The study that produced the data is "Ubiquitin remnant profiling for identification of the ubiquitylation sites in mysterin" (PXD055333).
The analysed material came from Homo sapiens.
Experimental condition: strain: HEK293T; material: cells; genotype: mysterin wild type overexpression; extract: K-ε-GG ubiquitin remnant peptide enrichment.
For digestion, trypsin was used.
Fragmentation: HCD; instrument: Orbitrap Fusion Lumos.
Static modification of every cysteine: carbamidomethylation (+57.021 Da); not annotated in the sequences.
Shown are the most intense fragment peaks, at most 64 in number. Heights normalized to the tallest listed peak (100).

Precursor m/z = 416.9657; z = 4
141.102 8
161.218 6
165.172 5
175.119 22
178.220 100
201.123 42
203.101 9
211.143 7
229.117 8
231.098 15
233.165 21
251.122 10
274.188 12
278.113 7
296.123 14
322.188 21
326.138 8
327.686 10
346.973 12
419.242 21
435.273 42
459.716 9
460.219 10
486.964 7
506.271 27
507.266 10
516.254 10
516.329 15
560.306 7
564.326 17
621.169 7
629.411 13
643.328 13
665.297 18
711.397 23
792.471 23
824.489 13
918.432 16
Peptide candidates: {"LFMK(gg)LGSMHSPFR": "99%"}
Modifications: a diglycine remnant of ubiquitin on K4
Chemical formula: C75H117N21O18S2
Theoretical neutral mass: 1663.8327 Da
Precursor error: +0.6 ppm
Cleavages seen: 7 of 12
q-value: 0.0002
Source protein: Chitobiosyldiphosphodolichol beta-mannosyltransferase (ALG1, Q9BT22)
Protein's organism: Homo sapiens
Ion assignments:
- 506.271: y4
- 175.119: y1
- 322.188: y2
- 419.242: y3
- 233.165: a2
- 918.432: y8
- 643.328: y5
- 516.254: y9^2
- 460.219: y8^2 M+1
- 459.716: y8^2